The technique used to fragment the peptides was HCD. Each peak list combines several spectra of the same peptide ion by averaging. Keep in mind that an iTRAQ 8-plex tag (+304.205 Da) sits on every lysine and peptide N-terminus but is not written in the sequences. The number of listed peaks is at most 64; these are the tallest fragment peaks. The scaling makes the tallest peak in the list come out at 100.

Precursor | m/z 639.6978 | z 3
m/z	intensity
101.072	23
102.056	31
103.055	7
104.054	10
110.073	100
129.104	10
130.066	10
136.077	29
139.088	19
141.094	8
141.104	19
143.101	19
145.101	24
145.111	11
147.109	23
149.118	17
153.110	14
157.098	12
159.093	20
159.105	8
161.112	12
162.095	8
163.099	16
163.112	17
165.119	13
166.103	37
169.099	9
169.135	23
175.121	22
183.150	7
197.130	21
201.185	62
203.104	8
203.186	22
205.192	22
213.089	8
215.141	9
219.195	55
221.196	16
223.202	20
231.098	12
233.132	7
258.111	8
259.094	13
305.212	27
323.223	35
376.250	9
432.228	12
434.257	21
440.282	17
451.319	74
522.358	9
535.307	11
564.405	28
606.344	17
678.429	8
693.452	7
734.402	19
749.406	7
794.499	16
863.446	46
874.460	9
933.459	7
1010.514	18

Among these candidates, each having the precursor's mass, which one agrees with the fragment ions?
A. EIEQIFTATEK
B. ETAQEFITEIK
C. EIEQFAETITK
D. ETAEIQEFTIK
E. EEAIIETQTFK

Option B.

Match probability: 99%
Ions assigned: 451.319: y1 | 564.405: y2 | 693.452: y3 | 794.499: y4 | 434.257: b1 | 535.307: b2 | 606.344: b3 | 734.402: b4 | 863.446: b5 | 1010.514: b6 | 101.072: imm(Q) | 102.056: imm(E) | 305.212: whole tag